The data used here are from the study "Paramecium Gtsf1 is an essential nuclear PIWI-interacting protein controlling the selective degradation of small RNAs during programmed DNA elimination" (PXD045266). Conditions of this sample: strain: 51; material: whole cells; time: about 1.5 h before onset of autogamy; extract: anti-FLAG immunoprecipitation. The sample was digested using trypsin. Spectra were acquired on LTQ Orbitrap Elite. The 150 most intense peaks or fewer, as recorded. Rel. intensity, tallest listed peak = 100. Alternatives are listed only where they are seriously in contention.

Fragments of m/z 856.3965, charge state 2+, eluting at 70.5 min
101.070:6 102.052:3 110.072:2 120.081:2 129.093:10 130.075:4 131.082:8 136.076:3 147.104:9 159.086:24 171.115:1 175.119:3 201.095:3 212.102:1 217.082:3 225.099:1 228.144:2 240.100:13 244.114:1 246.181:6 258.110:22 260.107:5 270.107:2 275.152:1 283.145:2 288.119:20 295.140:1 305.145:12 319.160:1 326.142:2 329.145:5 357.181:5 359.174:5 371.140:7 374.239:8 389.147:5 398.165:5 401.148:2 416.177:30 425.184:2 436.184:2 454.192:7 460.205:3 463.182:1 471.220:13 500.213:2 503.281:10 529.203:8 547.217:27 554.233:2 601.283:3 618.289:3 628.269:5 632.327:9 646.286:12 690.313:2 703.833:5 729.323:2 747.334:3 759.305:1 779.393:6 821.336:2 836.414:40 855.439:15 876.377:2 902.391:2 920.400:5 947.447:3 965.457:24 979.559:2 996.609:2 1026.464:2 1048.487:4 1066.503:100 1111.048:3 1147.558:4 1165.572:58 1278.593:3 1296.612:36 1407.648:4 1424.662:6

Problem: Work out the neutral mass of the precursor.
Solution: (m/z − 1.00728) × 2 = 1710.778 Da.

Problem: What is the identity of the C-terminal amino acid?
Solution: It is lysine (K).

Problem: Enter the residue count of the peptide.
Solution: Peptide length = 15 residues.

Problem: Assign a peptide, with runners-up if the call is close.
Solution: SAEQMVTEGFEEQVK, confident

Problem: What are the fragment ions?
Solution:
* 101.070 = imm(Q)
* 120.081 = imm(F)
* 131.082 = a(2)
* 240.100 = int. EQ-H2O
* 246.181 = y(2)
* 258.110 = int. EQ
* 260.107 = int. QM
* 270.107 = b(3)-H2O
* 288.119 = b(3)
* 329.145 = int. AEQ
* 359.174 = int. QMV
* 371.140 = int. EQM-H2O
* 374.239 = y(3)
* 389.147 = int. EQM
* 398.165 = b(4)-H2O
* 416.177 = b(4)
* 463.182 = int. EGFE
* 503.281 = y(4)
* 529.203 = b(5)-H2O
* 547.217 = b(5)
* 618.289 = a(6)
* 628.269 = b(6)-H2O
* 632.327 = y(5)
* 646.286 = b(6)
* 703.833 = y(12)-H2O^2
* 729.323 = b(7)-H2O
* 747.334 = b(7)
* 779.393 = y(6)
* 836.414 = y(7)
* 876.377 = b(8)
* 947.447 = y(8)-H2O
* 965.457 = y(8)
* 1048.487 = y(9)-H2O
* 1066.503 = y(9)
* 1147.558 = y(10)-H2O
* 1165.572 = y(10)
* 1278.593 = y(11)-H2O
* 1296.612 = y(11)
* 1407.648 = y(12)-NH3
* 1424.662 = y(12)

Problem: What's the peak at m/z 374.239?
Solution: Peak at m/z 374.239, assigned y(3): the last 3 residues (QVK), charge 1+.

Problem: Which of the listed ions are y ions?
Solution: y2, y3, y4, y5, y6, y7, y8, y9, y10, y11 and y12.

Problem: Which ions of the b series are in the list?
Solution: b3, b4, b5, b6, b7 and b8.